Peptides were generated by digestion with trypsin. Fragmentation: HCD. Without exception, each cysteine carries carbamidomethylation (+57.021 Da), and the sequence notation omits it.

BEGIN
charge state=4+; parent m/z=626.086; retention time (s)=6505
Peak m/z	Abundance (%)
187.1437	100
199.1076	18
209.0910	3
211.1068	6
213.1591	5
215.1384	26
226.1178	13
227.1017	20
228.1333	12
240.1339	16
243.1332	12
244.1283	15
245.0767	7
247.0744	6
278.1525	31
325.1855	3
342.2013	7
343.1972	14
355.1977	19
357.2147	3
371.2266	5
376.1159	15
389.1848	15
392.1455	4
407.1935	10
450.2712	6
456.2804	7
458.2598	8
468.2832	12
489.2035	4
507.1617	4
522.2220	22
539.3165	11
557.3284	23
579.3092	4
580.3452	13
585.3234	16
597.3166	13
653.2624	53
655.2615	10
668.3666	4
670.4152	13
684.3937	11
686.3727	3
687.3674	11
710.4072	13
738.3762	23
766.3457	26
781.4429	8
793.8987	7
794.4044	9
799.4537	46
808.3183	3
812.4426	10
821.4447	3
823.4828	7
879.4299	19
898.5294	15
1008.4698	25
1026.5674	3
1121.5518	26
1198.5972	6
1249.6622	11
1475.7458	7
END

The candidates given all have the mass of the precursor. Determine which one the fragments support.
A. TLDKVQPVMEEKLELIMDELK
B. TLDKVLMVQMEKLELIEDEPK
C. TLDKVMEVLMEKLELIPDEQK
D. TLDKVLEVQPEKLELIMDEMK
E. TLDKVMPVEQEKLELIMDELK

D
Per candidate, the matched b and y ions number 6 for A, 4 for B, 3 for C, 16 for D and 5 for E.

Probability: 0.99
Matched peaks:
187.1437,a2
199.1076,int. PE-CO
209.0910,int. PE-H2O
213.1591,int. VL
215.1384,b2
226.1178,int. QP
227.1017,int. PE
228.1333,int. VQ
243.1332,int. LE
244.1283,int. DK
245.0767,int. DE
247.0744,int. MD
278.1525,y2
325.1855,int. VQP
342.2013,int. VLE
343.1972,int. DKV
355.1977,int. PEK
357.2147,int. LDK
371.2266,int. EKL
376.1159,int. MDE
389.1848,y3-H2O
407.1935,y3
456.2804,int. LDKV
458.2598,b4
468.2832,int. PEKL
489.2035,int. IMDE
522.2220,y4
539.3165,b5-H2O
557.3284,b5
653.2624,y5
670.4152,b6
710.4072,int. PEKLEL
738.3762,y12²⁺
766.3457,y6
781.4429,b7-H2O
793.8987,y13-NH3²⁺
794.4044,y13-NH3²⁺+i
799.4537,b7
879.4299,y7
898.5294,b8
1008.4698,y8
1121.5518,y9
1475.7458,y12